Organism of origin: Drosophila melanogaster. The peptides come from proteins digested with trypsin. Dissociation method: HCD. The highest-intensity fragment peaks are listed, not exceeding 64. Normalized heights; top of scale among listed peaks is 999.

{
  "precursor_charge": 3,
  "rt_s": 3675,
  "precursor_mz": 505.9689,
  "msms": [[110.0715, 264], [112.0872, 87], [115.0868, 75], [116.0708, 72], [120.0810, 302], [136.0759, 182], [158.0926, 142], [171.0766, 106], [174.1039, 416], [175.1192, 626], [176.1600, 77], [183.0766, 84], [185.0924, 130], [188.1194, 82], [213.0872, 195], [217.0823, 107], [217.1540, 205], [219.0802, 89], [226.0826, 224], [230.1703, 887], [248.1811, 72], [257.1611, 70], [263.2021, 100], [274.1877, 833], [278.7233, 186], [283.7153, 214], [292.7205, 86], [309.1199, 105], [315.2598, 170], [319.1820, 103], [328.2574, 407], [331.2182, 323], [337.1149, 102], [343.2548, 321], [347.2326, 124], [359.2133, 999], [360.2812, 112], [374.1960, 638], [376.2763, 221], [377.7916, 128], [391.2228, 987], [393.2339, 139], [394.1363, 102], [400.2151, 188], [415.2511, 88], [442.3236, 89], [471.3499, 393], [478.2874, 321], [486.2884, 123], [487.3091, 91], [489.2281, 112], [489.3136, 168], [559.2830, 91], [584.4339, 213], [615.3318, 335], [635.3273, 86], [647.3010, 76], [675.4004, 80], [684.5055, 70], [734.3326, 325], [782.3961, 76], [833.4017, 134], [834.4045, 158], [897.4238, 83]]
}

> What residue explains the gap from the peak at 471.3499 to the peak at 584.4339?
The difference is 113.0840, which corresponds to leucine or isoleucine (L/I), residue mass 113.0841.

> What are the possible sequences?
IK(+229.16)LVVSEEDVR
Posterior probability: 0.99

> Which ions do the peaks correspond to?
y1 175.12, y2 274.19, y5 647.30, y6 734.33, y7 833.40, b2 471.35, b3 584.43, b3^2+ 292.72, y1-17 158.09, y2-17 257.16, b3-18^2+ 283.72, Imm-R-17 112.09, intact tag 230.17

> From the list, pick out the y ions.
y1, y2, y5, y6 and y7.

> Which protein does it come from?
Inactive selenide, water dikinase-like protein (Sps1, O18373), residues 246 to 256.

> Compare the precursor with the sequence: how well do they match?
By calculation the m/z is 505.9696, which means an error of -1.5 ppm.

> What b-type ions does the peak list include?
b2 and b3.